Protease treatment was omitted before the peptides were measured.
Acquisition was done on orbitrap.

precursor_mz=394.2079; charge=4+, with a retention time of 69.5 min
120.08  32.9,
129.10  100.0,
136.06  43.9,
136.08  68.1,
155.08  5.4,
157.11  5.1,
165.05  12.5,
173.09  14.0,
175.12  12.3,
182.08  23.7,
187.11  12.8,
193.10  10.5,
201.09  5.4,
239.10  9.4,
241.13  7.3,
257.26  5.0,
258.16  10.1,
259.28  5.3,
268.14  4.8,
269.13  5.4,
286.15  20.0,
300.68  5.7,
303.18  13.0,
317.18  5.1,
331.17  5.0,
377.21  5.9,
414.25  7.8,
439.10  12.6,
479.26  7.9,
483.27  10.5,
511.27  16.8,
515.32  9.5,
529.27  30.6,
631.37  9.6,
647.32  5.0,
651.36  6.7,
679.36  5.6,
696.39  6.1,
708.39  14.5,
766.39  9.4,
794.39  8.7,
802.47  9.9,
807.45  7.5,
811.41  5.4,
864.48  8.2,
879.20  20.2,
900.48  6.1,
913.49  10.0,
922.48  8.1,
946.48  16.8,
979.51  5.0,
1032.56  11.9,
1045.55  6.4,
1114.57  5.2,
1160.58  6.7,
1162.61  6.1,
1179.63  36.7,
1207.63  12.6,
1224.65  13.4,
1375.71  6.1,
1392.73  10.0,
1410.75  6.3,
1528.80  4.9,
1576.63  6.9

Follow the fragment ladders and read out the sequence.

Converting the precursor at m/z 394.2079 (4+) to neutral mass gives 1572.802 Da.

Stepping through the y ions from the C-terminus, beginning from water plus a proton (19.018):
y1 182.08: +163.06 = Y
y2 239.10: +57.02 = G
y? 946.48: +707.38 = a gap that this step does not resolve
y? 1045.55: +99.07 = V
y? 1160.58: +115.03 = D
From the last y ion to the whole peptide (MH+): 413.23 = a gap that this step does not resolve

b series (read from the N-terminus; start 1.007, a proton):
b2 286.15: +285.14 = a gap that could be E + R, or V + W
b3 414.25: +128.10 = K
b4 529.27: +115.02 = D
b? 913.49: +384.22 = a gap that this step does not resolve
b? 1207.63: +294.14 = perhaps F + F
Step from the last b ion to MH+ less water: 348.17 = a gap that this step does not resolve

Between the cleavages of b 913.49 and y 946.48, by the precursor mass: 285.15 = a gap that could be E + R, or V + W
Between the cleavages of b 1207.63 and y 239.10, by the precursor mass: 128.09 = K

From these steps alone: [285.14]KDV[285.15][294.14]KGY.

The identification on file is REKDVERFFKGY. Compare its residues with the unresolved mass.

285.14 Da is RE, whose residues add up to 285.144.
285.15 Da is ER, whose residues add up to 285.144.
294.14 Da is FF, whose residues add up to 294.137.
Peptide mass: 1572.805 Da (calculated).

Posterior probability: 0.99
Assignments:
- Imm-F, 120.08
- Imm-Y, 136.08
- y1, 182.08
- y2, 239.10
- a2, 258.16
- b2-H2O, 268.14
- b2-NH3, 269.13
- b2, 286.15
- b3, 414.25
- b4-H2O, 511.27
- b4, 529.27
- b7, 913.49
- y7, 946.48
- y8, 1045.55
- y9, 1160.58
- a9, 1179.63
- b9, 1207.63
- b11-NH3, 1375.71